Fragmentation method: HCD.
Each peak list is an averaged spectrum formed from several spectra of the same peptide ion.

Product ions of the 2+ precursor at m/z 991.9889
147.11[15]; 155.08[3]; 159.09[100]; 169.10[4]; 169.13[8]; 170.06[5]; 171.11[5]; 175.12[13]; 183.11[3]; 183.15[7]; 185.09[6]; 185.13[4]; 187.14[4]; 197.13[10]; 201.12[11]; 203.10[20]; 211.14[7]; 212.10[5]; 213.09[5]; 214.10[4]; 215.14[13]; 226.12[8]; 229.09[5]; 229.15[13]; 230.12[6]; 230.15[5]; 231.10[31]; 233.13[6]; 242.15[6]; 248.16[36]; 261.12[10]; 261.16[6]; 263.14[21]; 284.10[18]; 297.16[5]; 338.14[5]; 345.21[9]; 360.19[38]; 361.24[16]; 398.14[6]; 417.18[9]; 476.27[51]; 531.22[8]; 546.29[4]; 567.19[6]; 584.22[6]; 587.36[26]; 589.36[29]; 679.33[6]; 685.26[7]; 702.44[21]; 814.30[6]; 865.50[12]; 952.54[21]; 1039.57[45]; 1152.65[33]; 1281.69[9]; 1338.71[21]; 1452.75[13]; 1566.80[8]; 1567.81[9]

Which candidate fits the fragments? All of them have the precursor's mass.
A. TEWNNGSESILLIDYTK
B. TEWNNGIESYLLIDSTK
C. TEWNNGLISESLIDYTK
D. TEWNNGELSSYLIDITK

D, which is TEWNNGELSSYLIDITK. Number of matched b and y ions: 10 for A, 11 for B, 9 for C and 17 for D.

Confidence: 99%
Ions assigned: 147.11 y1, 248.16 y2, 361.24 y3, 476.27 y4, 589.36 y5, 702.44 y6, 865.50 y7, 952.54 y8, 1039.57 y9, 1152.65 y10, 1281.69 y11, 1338.71 y12, 1452.75 y13, 1566.80 y14, 231.10 b2, 417.18 b3, 531.22 b4, 230.15 y2-H2O, 213.09 b2-H2O, 685.26 b6-NH3, 814.30 b7-NH3, 203.10 a2, 183.11 internal LS-H2O, 187.14 internal IT-CO, 197.13 internal IT-H2O, 201.12 internal LS, 215.14 internal IT, 229.09 internal NN, 338.14 internal SSY, 159.09 imm. W, 1567.81 y14 iso1